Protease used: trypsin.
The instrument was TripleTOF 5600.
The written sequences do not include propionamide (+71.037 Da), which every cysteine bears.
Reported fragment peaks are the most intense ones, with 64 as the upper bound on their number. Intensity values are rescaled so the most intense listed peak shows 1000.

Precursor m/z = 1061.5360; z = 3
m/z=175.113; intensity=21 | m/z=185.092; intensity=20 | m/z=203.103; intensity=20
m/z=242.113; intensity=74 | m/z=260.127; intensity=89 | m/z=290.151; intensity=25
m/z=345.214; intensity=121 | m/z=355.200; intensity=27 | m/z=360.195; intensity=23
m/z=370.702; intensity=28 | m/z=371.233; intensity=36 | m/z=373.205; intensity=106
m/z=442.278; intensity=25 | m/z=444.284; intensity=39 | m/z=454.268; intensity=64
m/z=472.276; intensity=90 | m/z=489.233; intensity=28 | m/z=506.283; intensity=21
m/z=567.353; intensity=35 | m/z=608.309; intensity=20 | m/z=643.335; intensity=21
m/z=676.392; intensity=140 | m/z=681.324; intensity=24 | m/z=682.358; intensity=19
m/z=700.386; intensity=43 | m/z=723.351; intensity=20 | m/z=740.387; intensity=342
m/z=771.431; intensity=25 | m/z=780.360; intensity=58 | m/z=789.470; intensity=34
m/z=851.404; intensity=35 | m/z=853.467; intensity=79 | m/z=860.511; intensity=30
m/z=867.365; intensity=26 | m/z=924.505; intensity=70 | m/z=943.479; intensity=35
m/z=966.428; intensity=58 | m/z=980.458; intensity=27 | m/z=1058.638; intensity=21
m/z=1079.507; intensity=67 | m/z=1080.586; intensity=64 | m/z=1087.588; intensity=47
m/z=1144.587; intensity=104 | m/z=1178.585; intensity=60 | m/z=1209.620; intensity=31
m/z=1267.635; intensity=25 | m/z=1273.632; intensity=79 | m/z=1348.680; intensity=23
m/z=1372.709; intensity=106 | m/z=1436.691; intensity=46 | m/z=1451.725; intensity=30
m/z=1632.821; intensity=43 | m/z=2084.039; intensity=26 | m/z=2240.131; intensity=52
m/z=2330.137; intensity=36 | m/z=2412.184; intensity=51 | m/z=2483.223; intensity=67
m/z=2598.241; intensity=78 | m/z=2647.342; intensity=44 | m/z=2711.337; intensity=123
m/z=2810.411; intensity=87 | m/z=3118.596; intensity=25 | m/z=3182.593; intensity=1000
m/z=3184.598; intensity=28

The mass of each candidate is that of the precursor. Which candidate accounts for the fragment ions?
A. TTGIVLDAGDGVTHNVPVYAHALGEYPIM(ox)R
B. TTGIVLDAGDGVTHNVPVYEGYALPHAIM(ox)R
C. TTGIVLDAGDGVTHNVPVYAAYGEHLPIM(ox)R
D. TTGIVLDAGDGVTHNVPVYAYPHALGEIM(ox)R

(B)

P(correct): 0.99
Annotated peaks:
506.283: y4
643.335: y5
740.387: y6
370.702: y6(2+)
853.467: y7
924.505: y8
1087.588: y9
1144.587: y10
1273.632: y11
1436.691: y12
1632.821: y14
2084.039: y18
2240.131: y20
2412.184: y22
2483.223: y23
2598.241: y24
2711.337: y25
2810.411: y26
203.103: b2
260.127: b3
373.205: b4
472.276: b5
700.386: b7
771.431: b8
943.479: b10
1451.725: b15
2330.137: b23
442.278: y4-64
676.392: y6-64
723.351: y6-17
789.470: y7-64
860.511: y8-64
1372.709: y12-64
2647.342: y25-64
185.092: b2-18
242.113: b3-18
355.200: b4-18
454.268: b5-18
567.353: b6-18
345.214: a4
444.284: a5
3182.593: parent
360.195: internal PVY
371.233: internal TGIV
489.233: internal PVYE